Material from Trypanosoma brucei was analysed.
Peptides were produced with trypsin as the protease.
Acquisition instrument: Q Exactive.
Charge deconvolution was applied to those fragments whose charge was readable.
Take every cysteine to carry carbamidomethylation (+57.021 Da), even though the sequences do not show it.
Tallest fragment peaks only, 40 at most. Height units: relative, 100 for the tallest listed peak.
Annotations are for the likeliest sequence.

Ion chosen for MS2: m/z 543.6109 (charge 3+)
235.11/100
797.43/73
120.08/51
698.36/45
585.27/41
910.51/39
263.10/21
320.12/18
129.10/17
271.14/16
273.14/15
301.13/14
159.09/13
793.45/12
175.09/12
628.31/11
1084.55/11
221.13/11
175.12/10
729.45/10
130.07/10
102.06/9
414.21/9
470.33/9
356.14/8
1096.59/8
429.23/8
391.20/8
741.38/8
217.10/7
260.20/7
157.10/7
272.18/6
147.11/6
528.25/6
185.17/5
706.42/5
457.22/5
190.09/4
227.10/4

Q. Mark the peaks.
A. {"175.12": "y1", "391.20": "y3", "528.25": "y4", "585.27": "y5", "698.36": "y6", "797.43": "y7", "910.51": "y8", "1096.59": "y9", "263.10": "b2", "320.12": "b3", "1084.55": "b10-NH3", "235.11": "a2", "129.10": "int. GV-CO", "157.10": "int. GV", "271.14": "int. GVN", "273.14": "int. NW-CO", "301.13": "int. NW", "414.21": "int. NWI", "457.22": "int. GVNW", "102.06": "imm. E", "120.08": "imm. F", "159.09": "imm. W"}

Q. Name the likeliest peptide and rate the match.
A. DFGVNWIVLGHSER [0.99]

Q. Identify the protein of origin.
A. Triosephosphate isomerase, glycosomal (P04789), residues 85 to 98.

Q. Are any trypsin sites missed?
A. No missed cleavages.

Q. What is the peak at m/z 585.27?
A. You are looking at y5 at m/z 585.27, which corresponds to the last 5 residues (GHSER), charge 1+.